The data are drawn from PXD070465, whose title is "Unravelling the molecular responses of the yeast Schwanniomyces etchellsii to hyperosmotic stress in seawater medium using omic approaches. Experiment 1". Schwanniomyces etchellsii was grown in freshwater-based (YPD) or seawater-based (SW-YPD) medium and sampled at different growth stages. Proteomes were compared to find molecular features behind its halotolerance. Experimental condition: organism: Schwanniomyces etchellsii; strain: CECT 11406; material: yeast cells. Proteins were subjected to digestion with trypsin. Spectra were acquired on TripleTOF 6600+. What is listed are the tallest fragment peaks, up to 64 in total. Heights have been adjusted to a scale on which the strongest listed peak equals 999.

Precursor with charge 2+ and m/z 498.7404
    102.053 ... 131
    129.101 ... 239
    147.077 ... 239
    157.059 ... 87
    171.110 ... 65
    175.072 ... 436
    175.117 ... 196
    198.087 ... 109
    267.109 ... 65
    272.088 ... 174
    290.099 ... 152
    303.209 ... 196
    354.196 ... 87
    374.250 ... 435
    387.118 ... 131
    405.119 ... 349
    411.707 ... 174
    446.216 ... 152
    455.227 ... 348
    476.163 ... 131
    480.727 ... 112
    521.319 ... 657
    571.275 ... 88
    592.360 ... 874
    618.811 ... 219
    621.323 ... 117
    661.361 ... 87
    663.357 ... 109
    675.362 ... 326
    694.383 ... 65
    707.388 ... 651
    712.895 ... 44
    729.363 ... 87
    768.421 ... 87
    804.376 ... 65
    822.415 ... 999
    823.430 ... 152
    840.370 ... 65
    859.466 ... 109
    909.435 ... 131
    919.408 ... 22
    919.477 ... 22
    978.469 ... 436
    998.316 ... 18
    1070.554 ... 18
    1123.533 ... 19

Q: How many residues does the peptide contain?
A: The peptide is 9 residues long.

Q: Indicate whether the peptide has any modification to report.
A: No, none to report.

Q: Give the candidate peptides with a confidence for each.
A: {"SSDDAFAKR": 0.99}

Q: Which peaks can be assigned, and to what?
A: 175.117 (y1) | 303.209 (y2) | 374.250 (y3) | 521.319 (y4) | 592.360 (y5) | 707.388 (y6) | 354.196 (y6++) | 822.415 (y7) | 411.707 (y7++) | 909.435 (y8) | 455.227 (y8++) | 175.072 (b2) | 290.099 (b3) | 405.119 (b4) | 476.163 (b5) | 446.216 (y8-H2O++) | 157.059 (b2-H2O) | 272.088 (b3-H2O) | 387.118 (b4-H2O) | 147.077 (a2)